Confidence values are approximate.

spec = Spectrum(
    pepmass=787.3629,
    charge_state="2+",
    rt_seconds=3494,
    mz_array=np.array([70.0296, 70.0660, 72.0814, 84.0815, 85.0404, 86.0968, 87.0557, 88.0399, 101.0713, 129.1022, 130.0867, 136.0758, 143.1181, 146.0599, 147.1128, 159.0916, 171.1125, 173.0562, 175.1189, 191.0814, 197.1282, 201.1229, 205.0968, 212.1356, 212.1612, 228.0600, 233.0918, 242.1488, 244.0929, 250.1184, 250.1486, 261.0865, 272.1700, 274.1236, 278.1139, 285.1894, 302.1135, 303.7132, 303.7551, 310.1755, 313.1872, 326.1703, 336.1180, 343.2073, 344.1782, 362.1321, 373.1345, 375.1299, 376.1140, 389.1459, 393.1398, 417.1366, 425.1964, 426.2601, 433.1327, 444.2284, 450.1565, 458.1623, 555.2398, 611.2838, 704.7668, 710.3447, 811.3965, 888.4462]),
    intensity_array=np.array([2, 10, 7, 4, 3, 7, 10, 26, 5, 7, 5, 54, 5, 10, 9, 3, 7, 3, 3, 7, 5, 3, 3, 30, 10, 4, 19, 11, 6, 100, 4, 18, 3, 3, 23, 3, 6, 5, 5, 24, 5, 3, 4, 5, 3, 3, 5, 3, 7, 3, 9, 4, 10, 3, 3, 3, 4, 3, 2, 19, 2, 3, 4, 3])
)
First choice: NYDGAEITVWDYK - confident, 99%
PTMs: none; Molecular formula: C72H100N16O24; Share of listed intensity explained: 67%; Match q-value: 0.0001; Observed mass: 1572.711 Da
Interpreted peaks: a2 250.1184 | Imm-Y 136.0758 | Imm-D 88.0399 | y2 310.1755 | b2 278.1139 | y4 611.2838 | b2-NH3 261.0865 | y3 425.1964 | a1 87.0557 | y1 147.1128 | b3 393.1398 | Imm-V 72.0814 | y1-H2O 129.1022 | b3-NH3 376.1140 | Imm-L/I 86.0968 | int DGA 244.0929 | int WD 302.1135 | y1-NH3 130.0867 | int DGAE 373.1345 | Imm-K-NH3 84.0815 | y6 811.3965 | b4 450.1565 | int YDG 336.1180 | y5 710.3447 | int DG 173.0562 | int EIT-H2O 326.1703 | Imm-W 159.0916 | int TV 201.1229 | b3-H2O 375.1299 | b4-NH3 433.1327 | int EIT 344.1782
Probably co-isolated: AVAAMLQPVMTDAPR (2+), giving b2 171.1125 | y1 175.1189 | b3 242.1488 | y2 272.1700 | b4 313.1872 | y3 343.2073 | b5 444.2284

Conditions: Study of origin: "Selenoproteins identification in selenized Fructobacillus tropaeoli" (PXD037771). Taxonomy: Fructobacillus tropaeoli. Recorded for this sample: strain: CRL 2034; material: cell-free extract; medium: MRSf; time: 24 h growth; extract: size-exclusion chromatography selenium peak fraction, trypsin digest. Enzyme used for proteolysis: trypsin. The instrument was Q Exactive HF, and the fragmentation method was HCD.